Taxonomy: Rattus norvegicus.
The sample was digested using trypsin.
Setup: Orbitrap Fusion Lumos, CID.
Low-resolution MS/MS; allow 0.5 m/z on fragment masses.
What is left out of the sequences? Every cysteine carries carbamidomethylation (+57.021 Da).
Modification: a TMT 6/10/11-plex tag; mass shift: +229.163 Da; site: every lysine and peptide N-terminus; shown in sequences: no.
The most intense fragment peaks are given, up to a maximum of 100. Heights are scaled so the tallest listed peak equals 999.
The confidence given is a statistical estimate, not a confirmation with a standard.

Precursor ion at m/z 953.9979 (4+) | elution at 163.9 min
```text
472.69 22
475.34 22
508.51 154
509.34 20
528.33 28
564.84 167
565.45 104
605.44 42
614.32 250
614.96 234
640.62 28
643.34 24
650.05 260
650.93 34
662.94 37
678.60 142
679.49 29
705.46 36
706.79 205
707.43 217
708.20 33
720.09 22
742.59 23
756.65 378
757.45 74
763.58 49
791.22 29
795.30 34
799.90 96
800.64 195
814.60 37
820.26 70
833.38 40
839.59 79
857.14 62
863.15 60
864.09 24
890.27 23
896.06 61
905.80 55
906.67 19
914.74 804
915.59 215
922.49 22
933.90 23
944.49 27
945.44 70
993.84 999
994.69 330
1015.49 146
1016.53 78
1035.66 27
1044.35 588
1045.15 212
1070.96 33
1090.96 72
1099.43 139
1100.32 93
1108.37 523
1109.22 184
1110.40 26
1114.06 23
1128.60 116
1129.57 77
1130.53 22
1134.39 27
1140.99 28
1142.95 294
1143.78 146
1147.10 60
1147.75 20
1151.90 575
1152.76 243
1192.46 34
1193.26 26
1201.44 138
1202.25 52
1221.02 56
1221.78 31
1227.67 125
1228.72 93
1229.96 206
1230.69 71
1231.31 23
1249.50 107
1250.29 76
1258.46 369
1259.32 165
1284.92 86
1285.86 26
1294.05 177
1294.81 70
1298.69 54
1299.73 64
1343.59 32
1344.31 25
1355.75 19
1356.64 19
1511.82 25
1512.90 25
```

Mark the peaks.
y2 +VK 475.34, y4 +TE 705.46, y13(2+) 993.84, y14(2+) +T 1044.35, y15(2+) +Q 1108.37, y16(2+) +S 1151.90, y17(2+) +V 1201.44, y18(2+) +G 1229.96, y19(2+) +G 1258.46, y20(2+) +A 1294.05, b3 +QVA 528.33, b4 +D 643.34, b7 +EGD 944.49, b8 +A 1015.49, b8(2+) 508.51, b9 +L 1128.60, b9(2+) 564.84, b10 +V 1227.67, b10(2+) 614.32, b11 +A 1298.69, b11(2+) 650.05, b12 +G 1355.75, b12(2+) 678.60, b14 +GV 1511.82, b14(2+) 756.65, b15(2+) +S 799.90, b17(2+) +QT 914.74, b8+i 1016.53, b9+i 1129.57, b10+i 1228.72, b12+i 1356.64, b14+i 1512.90

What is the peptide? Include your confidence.
QVADEGDALVAGGVSQTPSYLSCKSETEVK
Confidence: 99%